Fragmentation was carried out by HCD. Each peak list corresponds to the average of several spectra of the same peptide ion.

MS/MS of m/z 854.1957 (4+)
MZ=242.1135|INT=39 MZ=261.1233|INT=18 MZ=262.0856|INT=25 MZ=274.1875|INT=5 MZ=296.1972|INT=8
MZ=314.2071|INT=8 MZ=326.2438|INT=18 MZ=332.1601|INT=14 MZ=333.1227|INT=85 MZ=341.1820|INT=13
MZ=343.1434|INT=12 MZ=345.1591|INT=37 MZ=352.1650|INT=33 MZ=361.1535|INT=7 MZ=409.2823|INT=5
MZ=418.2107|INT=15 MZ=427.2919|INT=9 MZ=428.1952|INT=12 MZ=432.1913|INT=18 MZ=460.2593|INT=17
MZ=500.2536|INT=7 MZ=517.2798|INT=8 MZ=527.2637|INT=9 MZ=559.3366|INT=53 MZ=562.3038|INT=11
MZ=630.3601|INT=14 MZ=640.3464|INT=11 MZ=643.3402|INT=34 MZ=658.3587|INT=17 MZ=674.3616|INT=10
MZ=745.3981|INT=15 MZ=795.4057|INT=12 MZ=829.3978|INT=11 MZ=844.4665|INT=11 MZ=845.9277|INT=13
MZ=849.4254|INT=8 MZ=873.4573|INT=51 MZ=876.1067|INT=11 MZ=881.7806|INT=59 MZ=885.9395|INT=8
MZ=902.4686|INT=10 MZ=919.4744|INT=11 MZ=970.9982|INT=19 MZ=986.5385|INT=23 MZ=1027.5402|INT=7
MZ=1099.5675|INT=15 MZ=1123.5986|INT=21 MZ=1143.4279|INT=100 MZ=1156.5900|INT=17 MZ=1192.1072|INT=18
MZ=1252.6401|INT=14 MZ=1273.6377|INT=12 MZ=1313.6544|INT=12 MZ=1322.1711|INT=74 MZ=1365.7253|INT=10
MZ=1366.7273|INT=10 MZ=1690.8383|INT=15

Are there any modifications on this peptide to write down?
Yes, record carbamidomethylation on C5.

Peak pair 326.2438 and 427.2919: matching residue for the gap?
The gap comes to 101.0481. The residue that fits is threonine (T), residue mass 101.0477.

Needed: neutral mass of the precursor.
Neutral mass = 4 × (m/z − 1.00728) = 3412.754 Da.

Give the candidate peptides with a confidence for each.
  ILVTC(+57.02)ALPYANGSIHLGHMLEHIQADVWVR (99%)

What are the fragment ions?
- 261.1233: internal PY
- 262.0856: internal TC(+57.02)
- 274.1875: y2
- 296.1972: internal LVT-H2O
- 314.2071: internal LVT
- 326.2438: b3
- 332.1601: internal PYA
- 333.1227: internal TC(+57.02)A
- 343.1434: internal VTC(+57.02)-H2O
- 345.1591: internal C(+57.02)AL
- 361.1535: internal VTC(+57.02)
- 409.2823: b4-H2O
- 427.2919: b4
- 432.1913: internal VTC(+57.02)A
- 500.2536: internal DVWV
- 559.3366: y4
- 562.3038: y9 2+
- 630.3601: a6
- 640.3464: b6-H2O
- 658.3587: b6
- 674.3616: y5
- 745.3981: y6
- 845.9277: y14 2+
- 849.4254: y22 3+
- 873.4573: y7
- 881.7806: y23 3+
- 902.4686: y15 2+
- 919.4744: y24 3+
- 970.9982: y16 2+
- 986.5385: y8
- 1027.5402: y17 2+
- 1099.5675: y19 2+
- 1123.5986: y9
- 1156.5900: y20 2+
- 1192.1072: y21 2+
- 1252.6401: y10
- 1313.6544: y23-NH3 2+
- 1322.1711: y23 2+
- 1365.7253: y11
- 1366.7273: y11 isotope
- 1690.8383: y14

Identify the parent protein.
Methionine--tRNA ligase (metG, P00959), residues 8 to 37.

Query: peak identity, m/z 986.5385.
m/z 986.5385 represents y8, namely the last 8 residues (IQADVWVR), charge 1+.

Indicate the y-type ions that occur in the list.
y2, y4, y5, y6, y7, y8, y9, y10, y11, y14, y15, y16, y17, y19, y20, y21, y22, y23 and y24.

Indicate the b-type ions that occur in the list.
b3, b4 and b6.